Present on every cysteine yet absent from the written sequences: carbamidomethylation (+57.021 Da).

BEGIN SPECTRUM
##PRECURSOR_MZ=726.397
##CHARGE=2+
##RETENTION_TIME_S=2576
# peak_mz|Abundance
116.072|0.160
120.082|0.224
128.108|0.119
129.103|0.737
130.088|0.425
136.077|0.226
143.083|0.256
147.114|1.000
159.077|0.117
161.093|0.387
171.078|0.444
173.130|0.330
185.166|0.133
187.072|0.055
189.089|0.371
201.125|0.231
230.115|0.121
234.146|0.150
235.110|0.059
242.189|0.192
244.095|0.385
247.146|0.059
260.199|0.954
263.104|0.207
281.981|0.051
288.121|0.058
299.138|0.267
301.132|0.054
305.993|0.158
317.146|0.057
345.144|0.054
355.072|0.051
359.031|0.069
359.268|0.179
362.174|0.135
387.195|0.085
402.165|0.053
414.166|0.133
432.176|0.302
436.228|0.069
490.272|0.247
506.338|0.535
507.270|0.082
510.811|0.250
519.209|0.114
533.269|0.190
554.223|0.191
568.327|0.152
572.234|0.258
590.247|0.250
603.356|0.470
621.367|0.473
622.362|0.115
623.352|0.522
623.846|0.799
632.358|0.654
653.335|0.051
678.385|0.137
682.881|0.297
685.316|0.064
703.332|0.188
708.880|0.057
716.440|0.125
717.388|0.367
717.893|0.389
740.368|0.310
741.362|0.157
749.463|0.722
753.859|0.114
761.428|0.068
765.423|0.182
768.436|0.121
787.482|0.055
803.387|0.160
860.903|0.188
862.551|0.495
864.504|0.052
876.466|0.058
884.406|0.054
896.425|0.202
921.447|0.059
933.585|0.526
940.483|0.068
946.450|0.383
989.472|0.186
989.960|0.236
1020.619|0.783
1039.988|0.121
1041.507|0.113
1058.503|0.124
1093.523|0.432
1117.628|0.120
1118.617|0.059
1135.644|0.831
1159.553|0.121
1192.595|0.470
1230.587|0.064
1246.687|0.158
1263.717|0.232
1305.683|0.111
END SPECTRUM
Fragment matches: 147.114 y1, 260.199 y2, 359.268 y3, 506.338 y4, 621.367 y5, 749.463 y6, 862.551 y7, 933.585 y8, 1020.619 y9, 510.811 y9++, 1135.644 y10, 568.327 y10++, 632.358 y11++, 682.881 y12++, 189.089 b2, 317.146 b3, 432.176 b4, 519.209 b5, 590.247 b6, 703.332 b7, 946.450 b9, 1093.523 b10, 1192.595 b11, 1305.683 b12, 129.103 y1-H2O, 130.088 y1-NH3, 242.189 y2-H2O, 603.356 y5-H2O, 1117.628 y10-H2O, 1118.617 y10-NH3, 1246.687 y11-NH3, 623.352 y11-H2O++, 623.846 y11-NH3++, 171.078 b2-H2O, 299.138 b3-H2O, 414.166 b4-H2O, 572.234 b6-H2O, 685.316 b7-H2O, 161.093 a2, 717.388 prec-H2O++, 159.077 internal-SA, 230.115 internal-TQ, 235.110 internal-DF-CO, 244.095 internal-QD, 247.146 internal-FV, 263.104 internal-DF, 345.144 internal-TQD, 362.174 internal-DFV, 402.165 internal-QDSA, 490.272 internal-KDFV, 120.082 imm. F, 717.893 prec-H2O++ isotope
Interpretation: STQDSAIKDFVLK - almost certain
Modified residues: none
Observed mass: 1450.779 Da

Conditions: In terms of species, the sample is from Homo sapiens. Fragmentation = HCD.